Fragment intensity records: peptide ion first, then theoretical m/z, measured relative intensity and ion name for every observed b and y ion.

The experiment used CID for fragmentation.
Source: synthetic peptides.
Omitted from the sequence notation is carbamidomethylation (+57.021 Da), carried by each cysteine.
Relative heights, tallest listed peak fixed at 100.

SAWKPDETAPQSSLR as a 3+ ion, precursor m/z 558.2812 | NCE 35
159.076	1	b_2
175.119	1	y_1
188.121	1	y_3 2+
237.129	1	b_4 2+
288.203	1	y_2
295.666	1	y_5 2+
343.169	1	b_6 2+
344.193	100	y_6 2+
345.156	22	b_3
375.235	4	y_3
379.711	8	y_7 2+
407.690	1	b_7 2+
430.235	2	y_8 2+
458.214	9	b_8 2+
462.267	12	y_4
473.251	7	b_4
493.733	29	b_9 2+
542.259	3	b_10 2+
552.270	2	y_10 2+
570.303	1	b_5
590.326	6	y_5
600.796	2	y_11 2+
606.288	4	b_11 2+
649.804	3	b_12 2+
664.844	2	y_12 2+
685.330	1	b_6
687.378	92	y_6
693.320	10	b_13 2+
749.862	2	b_14 2+
757.884	28	y_13 2+
758.416	28	y_7
793.402	1	y_14 2+
814.373	2	b_7
859.463	3	y_8
915.421	6	b_8
986.458	40	b_9
988.506	1	y_9
1083.510	1	b_10
1200.585	1	y_11
1211.569	1	b_11

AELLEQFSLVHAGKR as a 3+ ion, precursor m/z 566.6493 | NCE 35
175.119	1	y_1
201.087	9	b_2
284.669	1	y_5 2+
303.214	1	y_2
314.171	8	b_3
334.204	1	y_6 2+
360.235	1	y_3
390.746	2	y_7 2+
427.255	3	b_4
431.272	1	y_4
434.262	2	y_8 2+
507.796	4	y_9 2+
556.298	2	b_5
571.825	1	y_10 2+
634.338	1	b_11 2+
636.346	27	y_11 2+
667.400	1	y_6
669.856	1	b_12 2+
684.356	2	b_6
692.888	30	y_12 2+
698.367	1	b_13 2+
749.430	100	y_13 2+
762.414	1	b_14 2+
780.484	1	y_7
813.952	1	y_14 2+
831.425	1	b_7
867.516	1	y_8
918.457	1	b_8
1014.584	1	y_9
1031.541	1	b_9
1130.609	1	b_10
1267.668	1	b_11
1395.727	1	b_13

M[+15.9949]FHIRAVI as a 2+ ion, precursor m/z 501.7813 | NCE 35
231.170	3	y_2
273.131	1	b_4 2+
286.200	1	y_5 2+
295.111	4	b_2
302.207	1	y_3
351.181	12	b_5 2+
354.729	38	y_6 2+
386.700	77	b_6 2+
428.264	3	y_7 2+
432.170	9	b_3
436.234	100	b_7 2+
458.309	17	y_4
545.254	6	b_4
571.393	17	y_5
701.355	2	b_5
708.452	21	y_6
772.392	8	b_6
855.520	2	y_7
871.461	5	b_7

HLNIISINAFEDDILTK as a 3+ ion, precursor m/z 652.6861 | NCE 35
183.100	1	b_3 2+
248.160	17	y_2
251.150	1	b_2
296.184	3	b_5 2+
339.700	4	b_6 2+
352.695	1	y_6 2+
361.245	18	y_3
365.193	1	b_3
396.242	7	b_7 2+
417.216	1	y_7 2+
453.264	25	b_8 2+
474.329	8	y_4
478.277	12	b_4
488.782	100	b_9 2+
490.750	34	y_8 2+
526.269	14	y_9 2+
562.317	33	b_10 2+
583.290	22	y_10 2+
589.356	7	y_5
591.361	35	b_5
626.838	23	b_11 2+
639.832	8	y_11 2+
678.393	17	b_6
683.348	3	y_12 2+
684.351	4	b_12 2+
704.383	41	y_6
739.891	1	y_13 2+
741.865	10	b_13 2+
791.477	21	b_7
796.432	1	y_14 2+
798.407	38	b_14 2+
833.425	70	y_7
853.454	1	y_15 2+
905.473	45	b_16 2+
905.520	45	b_8
976.557	28	b_9
980.494	67	y_8
1051.531	14	y_9
1123.626	1	b_10
1165.573	13	y_10
1278.658	1	y_11
1365.690	1	y_12
1367.695	1	b_12
1482.722	1	b_13
1595.806	1	b_14

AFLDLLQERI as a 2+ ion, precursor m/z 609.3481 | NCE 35
219.113	7	b_2
288.203	6	y_2
332.197	5	b_3
386.240	1	y_6 2+
417.246	16	y_3
443.753	1	y_7 2+
447.224	7	b_4
500.295	18	y_8 2+
543.801	100	b_9 2+
545.304	34	y_4
560.308	20	b_5
573.830	4	y_9 2+
658.388	23	y_5
673.392	20	b_6
771.472	10	y_6
801.451	10	b_7
886.499	20	y_7
930.493	6	b_8
999.583	13	y_8
1086.594	4	b_9

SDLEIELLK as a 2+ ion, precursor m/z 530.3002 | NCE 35
203.066	25	b_2
260.197	9	y_2
316.150	28	b_3
372.729	1	y_6 2+
373.281	14	y_3
429.271	38	y_7 2+
445.193	38	b_4
486.784	2	y_8 2+
502.324	41	y_4
558.277	19	b_5
615.408	100	y_5
687.320	9	b_6
744.450	87	y_6
800.404	12	b_7
857.534	93	y_7
913.488	26	b_8
972.561	2	y_8

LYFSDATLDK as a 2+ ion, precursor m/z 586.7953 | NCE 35
262.140	2	y_2
274.158	1	y_5 2+
277.155	25	b_2
331.671	1	y_6 2+
375.187	2	y_7 2+
375.224	2	y_3
424.223	6	b_3
448.722	4	y_8 2+
476.271	3	y_4
511.255	2	b_4
530.253	2	y_9 2+
547.309	4	y_5
626.282	2	b_5
662.336	5	y_6
697.319	1	b_6
749.368	20	y_7
798.367	1	b_7
896.436	100	y_8
911.451	2	b_8
1026.478	2	b_9
1059.499	4	y_9

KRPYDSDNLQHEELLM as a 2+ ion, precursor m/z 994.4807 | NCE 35
285.203	1	b_2
376.226	1	y_3
382.256	1	b_3
505.269	1	y_4
545.270	1	b_9 2+
545.319	1	b_4
609.299	1	b_10 2+
621.295	1	y_10 2+
634.312	1	y_5
660.346	15	b_5
677.829	4	b_11 2+
722.325	1	y_12 2+
742.350	5	b_12 2+
747.378	1	b_6
771.371	6	y_6
806.871	23	b_13 2+
852.383	1	y_14 2+
862.405	13	b_7
863.413	58	b_14 2+
899.429	1	y_7
919.955	100	b_15 2+
930.433	8	y_15 2+
976.448	5	b_8
1012.513	1	y_8
1089.532	5	b_9
1126.556	6	y_9
1217.591	11	b_10
1241.583	1	y_10
1328.615	9	y_11
1354.650	4	b_11
1443.642	1	y_12
1483.692	1	b_12
1606.705	1	y_13
1612.735	1	b_13
1703.758	3	y_14
1725.819	1	b_14
1838.903	1	b_15
1859.859	1	y_15

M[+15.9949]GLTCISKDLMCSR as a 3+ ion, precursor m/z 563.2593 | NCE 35
175.119	3	y_1
205.064	8	b_2
211.594	3	y_3 2+
262.151	4	y_2
277.115	6	y_4 2+
318.148	16	b_3
333.657	2	y_5 2+
391.170	4	y_6 2+
419.196	5	b_4
422.182	27	y_3
454.222	4	b_8 2+
455.218	9	y_7 2+
498.734	14	y_8 2+
511.736	27	b_9 2+
553.222	45	y_4
555.276	36	y_9 2+
568.278	1	b_10 2+
579.227	3	b_5
633.798	5	b_11 2+
635.291	25	y_10 2+
666.306	9	y_5
685.815	100	y_11 2+
692.311	4	b_6
713.813	8	b_12 2+
742.357	28	y_12 2+
757.330	5	b_13 2+
770.868	25	y_13 2+
779.343	54	b_7
781.333	19	y_6
907.438	1	b_8
909.428	1	y_7
996.460	1	y_8
1022.465	2	b_9
1109.544	1	y_9
1135.549	1	b_10
1266.589	1	b_11

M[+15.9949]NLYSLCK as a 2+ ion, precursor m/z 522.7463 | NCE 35
147.113	1	y_1
254.133	1	y_4 2+
262.086	37	b_2
307.143	14	y_2
335.665	1	y_5 2+
375.170	49	b_3
392.207	1	y_6 2+
420.228	9	y_3
449.229	1	y_7 2+
507.260	44	y_4
538.233	8	b_4
625.265	2	b_5
670.323	100	y_5
738.349	3	b_6
783.407	40	y_6
897.450	6	y_7
898.380	7	b_7